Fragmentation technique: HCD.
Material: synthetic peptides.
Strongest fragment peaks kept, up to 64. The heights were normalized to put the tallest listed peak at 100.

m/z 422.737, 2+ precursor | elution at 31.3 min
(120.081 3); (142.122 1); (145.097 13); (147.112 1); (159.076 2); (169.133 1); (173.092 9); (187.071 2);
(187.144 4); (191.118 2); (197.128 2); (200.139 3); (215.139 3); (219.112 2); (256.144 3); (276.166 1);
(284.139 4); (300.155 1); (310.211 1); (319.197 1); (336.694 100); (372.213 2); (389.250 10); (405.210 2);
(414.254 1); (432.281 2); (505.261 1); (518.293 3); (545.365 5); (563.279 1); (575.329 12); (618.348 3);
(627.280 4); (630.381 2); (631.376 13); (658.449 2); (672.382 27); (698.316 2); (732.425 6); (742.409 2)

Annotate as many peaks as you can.
276.166	y2
389.250	y3
575.329	y4
672.382	y5
336.694	y5++
372.213	y6++
173.092	b2
145.097	a2
187.144	int(IT-CO)
197.128	int(IT-H2O)
215.139	int(IT)
256.144	int(PW-CO)
284.139	int(PW)

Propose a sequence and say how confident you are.
TAPWITR, confident, 99%

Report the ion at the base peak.
It is y5++ at m/z 336.694: the last 5 residues (PWITR), charge 2+.

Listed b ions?
b2.

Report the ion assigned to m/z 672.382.
m/z 672.382 is assigned as y5, that is, the last 5 residues (PWITR), charge 1+.